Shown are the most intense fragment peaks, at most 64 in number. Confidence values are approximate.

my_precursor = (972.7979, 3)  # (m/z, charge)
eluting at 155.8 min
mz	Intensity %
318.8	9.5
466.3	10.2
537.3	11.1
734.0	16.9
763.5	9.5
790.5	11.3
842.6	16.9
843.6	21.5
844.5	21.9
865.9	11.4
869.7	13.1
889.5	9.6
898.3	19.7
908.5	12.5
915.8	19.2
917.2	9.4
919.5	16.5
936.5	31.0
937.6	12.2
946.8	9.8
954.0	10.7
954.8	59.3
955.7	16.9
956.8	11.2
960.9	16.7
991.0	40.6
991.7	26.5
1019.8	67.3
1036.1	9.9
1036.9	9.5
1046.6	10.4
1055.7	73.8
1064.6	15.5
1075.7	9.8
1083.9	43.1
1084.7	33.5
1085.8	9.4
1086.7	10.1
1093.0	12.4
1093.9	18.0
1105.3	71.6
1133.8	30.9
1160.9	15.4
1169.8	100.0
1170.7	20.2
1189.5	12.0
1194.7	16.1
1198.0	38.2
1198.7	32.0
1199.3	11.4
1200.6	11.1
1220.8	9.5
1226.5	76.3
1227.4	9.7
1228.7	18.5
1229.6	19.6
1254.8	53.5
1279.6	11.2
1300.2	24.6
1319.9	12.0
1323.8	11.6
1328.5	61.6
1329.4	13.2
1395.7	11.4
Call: [Carbamidomethyl]-GFGFIEVEGQDDVFVHFSAIQGEGFK
Confidence: weak
Other candidates: GFGFIE[Carbamidomethyl]VEGQDDVFVHFSAIQGEGFK (very weak)
These differ only in where the modification sits.
Precursor neutral mass: 2915.372 Da
Peaks accounted for, taking the likeliest candidate:
1169.8 y21++
1226.5 y22++
1055.7 y19++
1105.3 y20++
1328.5 y24++
991.0 y18++ or b17++
936.5 y9 or b8
734.0 y13++
919.5 y9-NH3 or b8-NH3
908.5 b16-H2O++ or a8
1319.9 y12 or y24-NH3++
537.3 y5
466.3 b4
1220.8 y11

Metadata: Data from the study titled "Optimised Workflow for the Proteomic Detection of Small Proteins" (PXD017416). Sample source (organism): Bacillus subtilis subsp. subtilis str. 168. Recorded for this sample: strain: 168 trp+; material: cells; extract: trypsin digest; method: LTQ Orbitrap Elite, CID. Digestion enzyme: trypsin. Spectra were acquired by CID fragmentation. Fragment m/z values are accurate only to about 0.5.